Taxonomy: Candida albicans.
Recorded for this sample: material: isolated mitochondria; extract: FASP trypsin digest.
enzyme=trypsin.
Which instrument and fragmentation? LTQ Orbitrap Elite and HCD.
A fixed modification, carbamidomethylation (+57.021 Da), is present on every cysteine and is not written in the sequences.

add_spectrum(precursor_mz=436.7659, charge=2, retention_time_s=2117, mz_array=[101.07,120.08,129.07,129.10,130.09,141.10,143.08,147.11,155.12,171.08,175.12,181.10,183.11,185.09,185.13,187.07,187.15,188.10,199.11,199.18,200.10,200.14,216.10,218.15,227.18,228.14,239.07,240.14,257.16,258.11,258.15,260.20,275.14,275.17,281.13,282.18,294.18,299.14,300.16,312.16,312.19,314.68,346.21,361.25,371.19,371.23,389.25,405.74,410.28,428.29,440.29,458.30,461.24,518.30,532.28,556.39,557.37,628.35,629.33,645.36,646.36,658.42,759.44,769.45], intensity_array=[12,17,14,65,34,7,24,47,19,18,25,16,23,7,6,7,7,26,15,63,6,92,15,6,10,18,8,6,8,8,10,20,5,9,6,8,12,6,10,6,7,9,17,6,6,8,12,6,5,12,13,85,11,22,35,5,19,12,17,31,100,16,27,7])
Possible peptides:
* IIQETIR (confidence 50%)
* ILQETIR (confidence 50%)
The sequence fits with Ile and with Leu.
Measured neutral mass: 871.517 Da
Peak assignments for the leading candidate:
m/z 175.12: y1 +R
m/z 389.25: y3 +TI
m/z 518.30: y4 +E
m/z 646.36: y5 +Q
m/z 759.44: y6 +I
m/z 227.18: b2 +II
m/z 628.35: y5-H2O
m/z 629.33: y5-NH3
m/z 314.68: y5-H2O^2
m/z 199.18: a2
m/z 101.07: Imm-Q